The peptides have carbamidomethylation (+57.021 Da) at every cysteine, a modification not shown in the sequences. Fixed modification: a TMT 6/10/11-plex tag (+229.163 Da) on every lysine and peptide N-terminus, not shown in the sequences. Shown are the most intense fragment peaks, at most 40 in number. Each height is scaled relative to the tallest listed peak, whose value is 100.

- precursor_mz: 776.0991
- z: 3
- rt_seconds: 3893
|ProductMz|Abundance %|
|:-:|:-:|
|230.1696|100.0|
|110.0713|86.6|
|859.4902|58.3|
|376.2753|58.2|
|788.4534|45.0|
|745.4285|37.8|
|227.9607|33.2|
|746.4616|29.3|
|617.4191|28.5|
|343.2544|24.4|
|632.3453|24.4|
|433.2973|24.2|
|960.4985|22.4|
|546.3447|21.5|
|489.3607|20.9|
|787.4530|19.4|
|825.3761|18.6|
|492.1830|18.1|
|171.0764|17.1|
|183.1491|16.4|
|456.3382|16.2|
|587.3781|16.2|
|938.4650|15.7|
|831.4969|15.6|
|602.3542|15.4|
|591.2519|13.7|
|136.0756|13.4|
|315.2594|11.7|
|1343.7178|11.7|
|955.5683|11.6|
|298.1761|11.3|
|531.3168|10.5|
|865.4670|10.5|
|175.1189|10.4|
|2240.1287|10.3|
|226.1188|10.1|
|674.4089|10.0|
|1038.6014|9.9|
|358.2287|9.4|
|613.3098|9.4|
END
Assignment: IIMSGGAPLSADTHEQIK [0.99]
Calculated monoisotopic mass: 2325.2768 Da | Matched intensity: 57% | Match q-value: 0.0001 | Residues whose order the peaks leave open: P8-H14
Annotation: whole tag 230.1696, H immonium 110.0713, b7 859.4902, y1 376.2753, b6 788.4534, y4 746.4616, y3 617.4191, b1 343.2544, y2 489.3607, b2 456.3382, b3 587.3781, a7 831.4969, a1 315.2594, PLS internal 298.1761, GAP internal 226.1188, b4 674.4089

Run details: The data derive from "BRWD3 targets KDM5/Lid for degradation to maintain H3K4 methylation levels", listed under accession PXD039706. The sample originates from Drosophila melanogaster. Sample details: material: embryos; time: 18-24 h after egg laying; extract: anti-HA immunoprecipitation; mixed conditions: BRWD3-HA IP and Oregon-R control IP, 3 replicates each. Digestion was done with trypsin. Data were collected with HCD fragmentation on Orbitrap Fusion.